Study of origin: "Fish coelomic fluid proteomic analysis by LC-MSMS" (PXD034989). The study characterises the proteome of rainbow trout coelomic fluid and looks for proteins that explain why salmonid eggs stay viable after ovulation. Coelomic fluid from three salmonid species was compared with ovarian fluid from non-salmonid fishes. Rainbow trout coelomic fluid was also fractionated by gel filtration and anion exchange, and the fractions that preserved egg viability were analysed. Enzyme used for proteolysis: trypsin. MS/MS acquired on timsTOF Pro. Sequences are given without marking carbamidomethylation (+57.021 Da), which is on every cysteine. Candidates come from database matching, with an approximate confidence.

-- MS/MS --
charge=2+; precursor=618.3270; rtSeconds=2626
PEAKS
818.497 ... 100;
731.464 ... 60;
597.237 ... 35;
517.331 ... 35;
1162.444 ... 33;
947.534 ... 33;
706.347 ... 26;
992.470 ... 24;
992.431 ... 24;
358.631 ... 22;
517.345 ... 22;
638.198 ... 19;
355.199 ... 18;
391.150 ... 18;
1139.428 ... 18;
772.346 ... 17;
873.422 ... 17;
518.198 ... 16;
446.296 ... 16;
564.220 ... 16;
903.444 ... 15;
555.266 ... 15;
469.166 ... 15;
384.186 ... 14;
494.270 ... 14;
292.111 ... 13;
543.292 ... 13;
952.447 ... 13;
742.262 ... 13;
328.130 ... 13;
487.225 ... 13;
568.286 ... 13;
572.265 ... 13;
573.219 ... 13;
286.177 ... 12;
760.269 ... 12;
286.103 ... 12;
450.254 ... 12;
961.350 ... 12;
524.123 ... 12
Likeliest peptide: GGSSESITALVSK
Reliability: 99%
Chemical formula: C51H90N14O21
Calculated monoisotopic mass: 1234.6405 Da
Intensity explained: 35%
Source protein: Complement component C8 beta chain (LOC116045616, A0A8D0AA01)
Order taken from the database: G1-S4, I7-T8, V11-K13
Explained peaks: int ITA 286.177; y(4) 446.296; y(5) 517.331; y(7) 731.464; b(9)-H2O 772.346; y(8) 818.497; b(10) 903.444; y(9) 947.534